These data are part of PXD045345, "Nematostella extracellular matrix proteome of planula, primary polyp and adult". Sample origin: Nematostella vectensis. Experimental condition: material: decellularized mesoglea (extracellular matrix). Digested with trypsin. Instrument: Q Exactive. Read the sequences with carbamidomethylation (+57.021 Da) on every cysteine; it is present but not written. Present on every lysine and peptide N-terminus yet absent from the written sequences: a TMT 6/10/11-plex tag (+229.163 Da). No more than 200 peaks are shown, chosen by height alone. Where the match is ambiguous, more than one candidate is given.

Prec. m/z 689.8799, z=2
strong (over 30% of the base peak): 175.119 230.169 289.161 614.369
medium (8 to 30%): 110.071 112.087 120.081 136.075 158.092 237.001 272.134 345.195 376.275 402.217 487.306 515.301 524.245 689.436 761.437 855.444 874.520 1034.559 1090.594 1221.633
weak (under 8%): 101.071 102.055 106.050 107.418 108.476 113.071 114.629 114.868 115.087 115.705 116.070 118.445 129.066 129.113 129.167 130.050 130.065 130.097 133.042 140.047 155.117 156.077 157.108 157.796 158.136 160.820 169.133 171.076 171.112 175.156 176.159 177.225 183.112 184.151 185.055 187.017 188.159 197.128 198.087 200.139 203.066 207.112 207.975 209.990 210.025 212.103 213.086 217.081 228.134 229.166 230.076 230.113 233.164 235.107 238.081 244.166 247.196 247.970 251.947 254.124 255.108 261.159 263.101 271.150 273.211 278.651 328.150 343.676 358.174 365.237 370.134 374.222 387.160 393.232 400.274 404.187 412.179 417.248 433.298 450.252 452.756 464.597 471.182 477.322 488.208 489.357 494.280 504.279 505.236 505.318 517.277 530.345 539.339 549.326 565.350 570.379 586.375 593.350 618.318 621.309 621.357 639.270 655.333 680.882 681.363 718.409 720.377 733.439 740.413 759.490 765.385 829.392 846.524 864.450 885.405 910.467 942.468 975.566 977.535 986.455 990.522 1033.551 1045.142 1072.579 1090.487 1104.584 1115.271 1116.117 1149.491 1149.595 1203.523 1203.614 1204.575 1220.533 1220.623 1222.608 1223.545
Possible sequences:
1. DGLVFLTDNR | high
PTMs: only the fixed ones; Precursor mass error: -0.2 ppm; Intensity explained: 58%; Backbone bonds with an ion: 9 of 9; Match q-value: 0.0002; Taxon: Nematostella vectensis; Neutral mass: 1377.745 Da
Explained peaks:
y(2): 289.161
y(1): 175.119
whole tag: 230.169
b(4): 614.369
b(5): 761.437
b(3): 515.301
imm(F): 120.081
b(8): 1090.594
y(2)-NH3: 272.134
y(9): 1034.559
b(1): 345.195
b(6): 874.520
a(3): 487.306
b(2): 402.217
imm(R-NH3): 112.087
y(1)-NH3: 158.092
y(6): 765.385
a(4): 586.375
p-NH3^2+: 681.363
y(7): 864.450
b(7): 975.566
a(5): 733.439
y(5): 618.318
y(8): 977.535
a(6): 846.524
y(4): 505.236
y(1)-H2O: 157.108
int(FL-CO): 233.164
b(8)-H2O: 1072.579
y(4)-NH3: 488.208
y(3): 404.187
a(2): 374.222
int(FL): 261.159
int(DN): 230.076
imm(R): 129.113
y(3)-NH3: 387.160
y(2)-H2O: 271.150
int(GL): 171.112
int(GLVF): 417.248
int(TD): 217.081